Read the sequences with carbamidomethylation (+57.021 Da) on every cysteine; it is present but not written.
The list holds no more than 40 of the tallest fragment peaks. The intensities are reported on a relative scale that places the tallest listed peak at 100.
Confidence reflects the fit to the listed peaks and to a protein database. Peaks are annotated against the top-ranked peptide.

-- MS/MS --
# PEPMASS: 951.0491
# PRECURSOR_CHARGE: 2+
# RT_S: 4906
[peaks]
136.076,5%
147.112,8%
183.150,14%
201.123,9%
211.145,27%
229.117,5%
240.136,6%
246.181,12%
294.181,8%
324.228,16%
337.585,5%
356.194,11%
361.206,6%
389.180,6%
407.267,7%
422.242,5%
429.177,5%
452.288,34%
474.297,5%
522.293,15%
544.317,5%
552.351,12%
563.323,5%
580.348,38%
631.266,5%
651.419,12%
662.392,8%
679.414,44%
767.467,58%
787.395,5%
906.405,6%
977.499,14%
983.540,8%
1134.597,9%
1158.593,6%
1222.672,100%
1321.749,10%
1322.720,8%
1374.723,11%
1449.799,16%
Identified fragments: y1 = 147.112, a2 = 183.150, internal LD-CO = 201.123, b2 = 211.145, internal LD = 229.117, internal PAA = 240.136, y2 = 246.181, internal PPV = 294.181, b3 = 324.228, internal QGAV = 356.194, y3 = 361.206, internal PPVL = 407.267, b4 = 452.288, y4 = 474.297, internal PPVLD = 522.293, a6 = 552.351, b6-NH3 = 563.323, b6 = 580.348, a7 = 651.419, b7-NH3 = 662.392, b7 = 679.414, y7 = 767.467, y9 = 983.540, y12 = 1222.672, y13 = 1321.749, y15 = 1449.799
Peptide call: PLLQGAVPAASEPPVLDVK
P(correct): 99%
Close rivals: none in contention
Formula: C87H145N21O26
Calculated monoisotopic mass: 1900.0670 Da
Precursor mass error: +8.8 ppm
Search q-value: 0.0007
Species: Mus musculus
Order not shown by the fragments: P1-L2, G5-A6, P8-A10, S11-E12, P13-V15

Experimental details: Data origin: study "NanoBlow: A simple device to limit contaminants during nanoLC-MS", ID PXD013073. The sample analysed here came from Mus musculus. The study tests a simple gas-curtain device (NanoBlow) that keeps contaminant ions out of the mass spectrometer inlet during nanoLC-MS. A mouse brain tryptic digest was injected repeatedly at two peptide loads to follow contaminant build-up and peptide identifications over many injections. Recorded for this sample: material: brain tryptic digest; dose: 100 ng peptide injected. The sample was digested using trypsin. Run on Q Exactive, fragmented with HCD.